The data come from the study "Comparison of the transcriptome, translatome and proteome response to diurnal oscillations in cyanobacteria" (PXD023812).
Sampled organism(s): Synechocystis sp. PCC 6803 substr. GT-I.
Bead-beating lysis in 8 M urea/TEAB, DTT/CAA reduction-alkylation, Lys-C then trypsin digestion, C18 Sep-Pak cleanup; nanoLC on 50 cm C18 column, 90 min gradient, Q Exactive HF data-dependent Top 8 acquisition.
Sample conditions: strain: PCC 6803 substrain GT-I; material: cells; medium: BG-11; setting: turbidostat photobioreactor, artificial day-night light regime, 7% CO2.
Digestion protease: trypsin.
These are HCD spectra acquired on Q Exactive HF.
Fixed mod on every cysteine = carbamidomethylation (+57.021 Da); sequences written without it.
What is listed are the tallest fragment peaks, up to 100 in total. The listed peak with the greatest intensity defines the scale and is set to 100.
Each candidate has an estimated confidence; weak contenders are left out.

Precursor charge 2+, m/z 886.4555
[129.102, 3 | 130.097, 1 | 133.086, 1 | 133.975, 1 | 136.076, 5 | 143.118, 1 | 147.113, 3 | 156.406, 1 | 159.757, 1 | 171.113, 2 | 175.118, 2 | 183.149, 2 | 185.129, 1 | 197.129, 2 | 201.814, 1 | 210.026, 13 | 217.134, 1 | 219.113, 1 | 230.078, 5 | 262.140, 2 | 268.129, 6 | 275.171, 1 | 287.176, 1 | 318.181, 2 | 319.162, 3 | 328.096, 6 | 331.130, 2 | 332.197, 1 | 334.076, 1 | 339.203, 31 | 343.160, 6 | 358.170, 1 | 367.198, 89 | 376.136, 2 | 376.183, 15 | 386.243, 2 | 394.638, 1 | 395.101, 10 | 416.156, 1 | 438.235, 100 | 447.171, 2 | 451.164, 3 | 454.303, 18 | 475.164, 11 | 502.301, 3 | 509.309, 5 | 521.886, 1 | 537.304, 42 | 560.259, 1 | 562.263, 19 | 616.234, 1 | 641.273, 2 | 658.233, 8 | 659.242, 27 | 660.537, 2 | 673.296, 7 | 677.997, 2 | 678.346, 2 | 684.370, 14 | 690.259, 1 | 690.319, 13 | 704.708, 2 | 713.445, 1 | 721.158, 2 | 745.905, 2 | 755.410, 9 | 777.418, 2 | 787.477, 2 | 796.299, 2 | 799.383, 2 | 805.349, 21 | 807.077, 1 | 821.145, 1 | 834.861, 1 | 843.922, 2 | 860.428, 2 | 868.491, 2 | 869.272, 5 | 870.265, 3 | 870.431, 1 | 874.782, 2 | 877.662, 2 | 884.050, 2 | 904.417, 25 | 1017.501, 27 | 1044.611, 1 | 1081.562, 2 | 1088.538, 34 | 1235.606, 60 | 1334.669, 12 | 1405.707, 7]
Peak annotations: y1 = 147.113; y2 = 262.140; y3 = 319.162; y4 = 376.183; y5 = 562.263; y6 = 690.319; y7 = 805.349; y8 = 904.417; y9 = 1017.501; y10 = 1088.538; y11 = 1235.606; y12 = 1334.669; y13 = 1405.707; b3 = 268.129; b4 = 367.198; b5 = 438.235; b6 = 537.304; b7 = 684.370; b8 = 755.410; b9 = 868.491; y1-H2O = 129.102; y4-H2O = 358.170; y6-NH3 = 673.296; a4 = 339.203; a6 = 509.309; int VA-CO = 143.118; int VA = 171.113; int AL = 185.129; int FA = 219.113; int GGD = 230.078; int AVF = 318.181; int FAL = 332.197; int VDQ = 343.160; int WGGD = 416.156
Top candidate: LN(-nh3)GVAVFALVDQWGGDK
Conf.: likely, 70%
Observed mass: 1770.896 Da